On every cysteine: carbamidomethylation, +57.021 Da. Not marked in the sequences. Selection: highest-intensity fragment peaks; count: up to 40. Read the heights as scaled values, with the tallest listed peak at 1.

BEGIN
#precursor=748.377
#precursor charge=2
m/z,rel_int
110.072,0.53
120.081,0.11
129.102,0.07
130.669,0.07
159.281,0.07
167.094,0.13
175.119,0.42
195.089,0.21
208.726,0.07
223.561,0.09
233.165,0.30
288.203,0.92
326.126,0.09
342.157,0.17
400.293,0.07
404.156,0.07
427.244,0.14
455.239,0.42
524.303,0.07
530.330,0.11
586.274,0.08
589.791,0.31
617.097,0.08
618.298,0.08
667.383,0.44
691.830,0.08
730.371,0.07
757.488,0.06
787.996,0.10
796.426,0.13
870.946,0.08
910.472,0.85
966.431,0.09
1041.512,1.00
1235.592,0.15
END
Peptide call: LFGHMNEHLEIR (secure, 99%)
Mods: none
Share of listed intensity explained: 88%
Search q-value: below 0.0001
Taxon: Nitrososphaera viennensis
Neutral mass: 1494.739 Da
Stretches of unproven order: L9-E10
Assignments:
ion	m/z
immonium H	110.07
immonium F	120.08
int(GH-CO)	167.09
y1	175.12
int(GH)	195.09
a2	233.17
y2	288.20
int(GHM)	326.13
b6-NH3^2	342.16
a4	427.24
b4	455.24
y4	530.33
b5	586.27
y9^2	589.79
y10^2	618.30
y5	667.38
y11^2	691.83
y6	796.43
y7	910.47
b8	966.43
y8	1041.51
y10	1235.59

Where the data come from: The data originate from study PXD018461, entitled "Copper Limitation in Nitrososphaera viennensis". The sample was taken from Nitrososphaera viennensis EN76. Experimental condition: strain: EN76; material: cells; treatment: copper limitation (TETA chelator); time: 13 days; extract: TRIzol protein extract. The peptides result from digestion with trypsin. Measurements were performed with Q Exactive Plus as the instrument. These are deconvoluted peaks, so an ion of higher charge, the precursor included, can appear at its 1+ m/z.